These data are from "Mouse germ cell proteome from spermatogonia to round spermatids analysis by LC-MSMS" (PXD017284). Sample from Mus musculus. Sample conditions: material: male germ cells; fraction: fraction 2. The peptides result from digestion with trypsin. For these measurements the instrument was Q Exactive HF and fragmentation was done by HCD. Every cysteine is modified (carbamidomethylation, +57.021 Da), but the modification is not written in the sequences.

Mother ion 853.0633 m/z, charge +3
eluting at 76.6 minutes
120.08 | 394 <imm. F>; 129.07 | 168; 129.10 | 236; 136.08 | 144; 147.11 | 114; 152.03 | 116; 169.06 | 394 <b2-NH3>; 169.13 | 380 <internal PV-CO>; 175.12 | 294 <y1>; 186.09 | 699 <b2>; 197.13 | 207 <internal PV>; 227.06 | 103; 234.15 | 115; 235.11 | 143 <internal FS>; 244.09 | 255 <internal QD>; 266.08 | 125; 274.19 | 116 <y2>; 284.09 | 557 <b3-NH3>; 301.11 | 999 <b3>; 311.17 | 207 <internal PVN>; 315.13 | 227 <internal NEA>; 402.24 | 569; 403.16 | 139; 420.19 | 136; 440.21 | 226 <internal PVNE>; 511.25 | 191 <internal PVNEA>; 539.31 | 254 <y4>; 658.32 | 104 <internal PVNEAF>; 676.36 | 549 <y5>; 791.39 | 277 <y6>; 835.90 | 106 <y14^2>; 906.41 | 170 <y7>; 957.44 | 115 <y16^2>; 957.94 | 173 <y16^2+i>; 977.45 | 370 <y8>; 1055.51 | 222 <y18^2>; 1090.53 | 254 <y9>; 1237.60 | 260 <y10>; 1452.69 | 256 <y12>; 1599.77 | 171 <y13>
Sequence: GQDFPVNEAFSQFLADDHHQVR
Confidence: 0.99
Theoretical neutral mass: 2556.1782 Da | Precursor error: -4.0 ppm | Share of listed intensity explained: 81% | Cleavages seen: 16 of 21 | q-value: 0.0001 | Measured neutral mass: 2556.168 Da | Residues whose order the peaks leave open: G1-Q2, P5-V6, N7-E8, S11-Q12, H19-Q20